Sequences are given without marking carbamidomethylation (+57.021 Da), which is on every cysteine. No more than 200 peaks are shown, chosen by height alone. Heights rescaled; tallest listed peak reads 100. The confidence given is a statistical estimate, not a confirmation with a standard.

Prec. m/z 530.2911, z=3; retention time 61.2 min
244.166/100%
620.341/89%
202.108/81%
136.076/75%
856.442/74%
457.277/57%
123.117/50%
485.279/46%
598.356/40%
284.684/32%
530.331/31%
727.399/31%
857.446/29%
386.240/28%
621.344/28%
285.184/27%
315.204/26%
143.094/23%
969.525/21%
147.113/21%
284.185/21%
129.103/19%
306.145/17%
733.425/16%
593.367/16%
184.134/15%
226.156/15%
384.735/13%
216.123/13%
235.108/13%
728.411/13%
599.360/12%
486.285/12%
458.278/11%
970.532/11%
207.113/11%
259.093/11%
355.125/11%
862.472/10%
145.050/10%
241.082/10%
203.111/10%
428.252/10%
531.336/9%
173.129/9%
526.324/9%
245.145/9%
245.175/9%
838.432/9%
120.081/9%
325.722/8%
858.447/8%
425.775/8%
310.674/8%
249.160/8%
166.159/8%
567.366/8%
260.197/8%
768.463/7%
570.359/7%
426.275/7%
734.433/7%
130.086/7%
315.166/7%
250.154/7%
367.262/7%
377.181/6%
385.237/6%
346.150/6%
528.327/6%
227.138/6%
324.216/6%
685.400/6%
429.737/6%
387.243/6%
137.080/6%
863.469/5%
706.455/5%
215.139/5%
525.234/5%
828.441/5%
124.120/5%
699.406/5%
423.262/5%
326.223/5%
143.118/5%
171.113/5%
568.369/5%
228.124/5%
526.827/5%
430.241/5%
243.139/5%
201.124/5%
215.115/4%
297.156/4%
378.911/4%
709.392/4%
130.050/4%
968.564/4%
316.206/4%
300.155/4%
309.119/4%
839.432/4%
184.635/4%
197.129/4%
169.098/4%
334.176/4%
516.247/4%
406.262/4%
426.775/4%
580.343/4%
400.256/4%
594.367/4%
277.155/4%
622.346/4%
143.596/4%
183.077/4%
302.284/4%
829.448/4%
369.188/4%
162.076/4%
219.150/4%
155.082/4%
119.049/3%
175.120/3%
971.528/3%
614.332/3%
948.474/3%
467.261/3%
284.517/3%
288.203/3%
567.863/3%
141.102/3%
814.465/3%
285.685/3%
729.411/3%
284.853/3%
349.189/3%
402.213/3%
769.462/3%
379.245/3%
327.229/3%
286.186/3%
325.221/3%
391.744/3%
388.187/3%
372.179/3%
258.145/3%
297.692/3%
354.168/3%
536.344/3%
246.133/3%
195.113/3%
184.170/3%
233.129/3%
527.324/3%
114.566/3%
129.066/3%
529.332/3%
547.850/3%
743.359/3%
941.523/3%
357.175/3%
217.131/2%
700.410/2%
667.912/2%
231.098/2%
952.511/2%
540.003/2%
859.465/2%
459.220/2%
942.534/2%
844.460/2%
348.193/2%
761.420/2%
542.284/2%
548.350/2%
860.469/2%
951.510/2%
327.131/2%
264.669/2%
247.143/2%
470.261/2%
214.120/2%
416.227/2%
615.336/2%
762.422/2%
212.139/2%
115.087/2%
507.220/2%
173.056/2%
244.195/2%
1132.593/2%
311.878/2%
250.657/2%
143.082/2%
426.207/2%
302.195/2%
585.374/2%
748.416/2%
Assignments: 147.113 y1 | 244.166 y2 | 315.204 y3 | 386.240 y4 | 457.277 y5 | 620.341 y6 | 310.674 y6^2 | 733.425 y7 | 862.472 y8 | 315.166 b3 | 428.252 b4 | 243.139 b5^2 | 598.356 b6 | 727.399 b7 | 856.442 b8 | 969.525 b9 | 1132.593 b10 | 129.103 y1-18 | 130.086 y1-17 | 226.156 y2-18 | 227.138 y2-17 | 844.460 y8-18 | 169.098 b2-17 | 297.156 b3-18 | 467.261 b5-18 | 580.343 b6-18 | 709.392 b7-18 | 838.432 b8-18 | 951.510 b9-18 | 400.256 a4 | 570.359 a6 | 699.406 a7 | 828.441 a8 | 115.087 int. AA-28 | 143.082 int. AA | 143.118 int. IG-28 | 171.113 int. IG | 207.113 int. YA-28 | 214.120 int. AAA | 231.098 int. EE-28 | 235.108 int. YA | 241.082 int. EE-18 | 249.160 int. IY-28 | 259.093 int. EE | 277.155 int. IY | 300.155 int. GEI | 306.145 int. YAA | 348.193 int. IYA | 354.168 int. LEE-18 | 357.175 int. GEIG | 372.179 int. LEE | 377.181 int. YAAA | 136.076 Imm-Y | 137.080 Imm-Y 13C | 316.206 y3 13C | 387.243 y4 13C | 458.278 y5 13C | 599.360 b6 13C | 621.344 y6 13C | 622.346 y6 13C2 | 700.410 a7 13C | 734.433 y7 13C | 829.448 a8 13C | 839.432 b8-18 13C | 857.446 b8 13C | 858.447 b8 13C2 | 863.469 y8 13C | 952.511 b9-18 13C | 970.532 b9 13C | 971.528 b9 13C2
First choice: KGEIGLEEIYAAAPK
Probability correct: 99%
Error: +0.4 ppm; Matched intensity: 53%; Backbone bonds with an ion: 12 of 14; Protein match: NAD(P)-binding domain-containing protein (Esi_0444_0006, D7G1A3); Location: 198-212; Species: Ectocarpus siliculosus; Observed mass: 1587.851 Da; Order taken from the database: K1-E3

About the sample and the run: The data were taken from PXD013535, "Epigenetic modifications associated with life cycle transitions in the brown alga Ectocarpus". Sample origin: Ectocarpus siliculosus. Digestion of the proteins employed trypsin. Fragmentation: HCD; instrument: Q Exactive HF-X.